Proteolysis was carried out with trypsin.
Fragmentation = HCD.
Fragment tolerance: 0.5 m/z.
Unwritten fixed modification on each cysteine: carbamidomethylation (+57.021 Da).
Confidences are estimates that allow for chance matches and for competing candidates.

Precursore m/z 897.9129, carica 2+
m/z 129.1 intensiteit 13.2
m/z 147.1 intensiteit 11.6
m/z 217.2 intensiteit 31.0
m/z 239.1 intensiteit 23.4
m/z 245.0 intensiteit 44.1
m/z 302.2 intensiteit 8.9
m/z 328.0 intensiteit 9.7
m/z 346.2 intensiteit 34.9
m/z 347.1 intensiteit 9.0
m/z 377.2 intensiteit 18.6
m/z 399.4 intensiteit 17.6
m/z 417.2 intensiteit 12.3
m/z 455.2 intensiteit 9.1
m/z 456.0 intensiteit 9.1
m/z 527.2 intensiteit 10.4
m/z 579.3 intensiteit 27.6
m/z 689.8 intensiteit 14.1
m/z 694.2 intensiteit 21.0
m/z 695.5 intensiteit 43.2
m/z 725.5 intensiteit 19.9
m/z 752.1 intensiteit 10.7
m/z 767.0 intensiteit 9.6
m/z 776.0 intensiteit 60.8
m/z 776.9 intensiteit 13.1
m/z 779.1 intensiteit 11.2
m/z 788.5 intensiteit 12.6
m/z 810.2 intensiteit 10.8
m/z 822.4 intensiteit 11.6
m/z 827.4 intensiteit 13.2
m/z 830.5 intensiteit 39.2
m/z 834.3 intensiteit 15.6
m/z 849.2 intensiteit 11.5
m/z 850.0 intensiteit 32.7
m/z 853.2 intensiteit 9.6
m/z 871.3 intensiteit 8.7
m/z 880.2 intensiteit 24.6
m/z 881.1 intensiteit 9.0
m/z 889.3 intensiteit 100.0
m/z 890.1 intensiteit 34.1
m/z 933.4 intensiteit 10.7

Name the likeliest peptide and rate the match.
PFTAGANGEQKDSDTEK - 99%

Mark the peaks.
129.1,y1-H2O
147.1,y1
217.2,a2
245.0,b2
346.2,b3
377.2,y3
417.2,b4
527.2,b6-H2O
579.3,y5
689.8,y13++
694.2,y6
725.5,y14++
767.0,y15-H2O++
776.0,y15++
822.4,y7
827.4,b9-H2O
889.3,precursor-H2O++
933.4,y8-NH3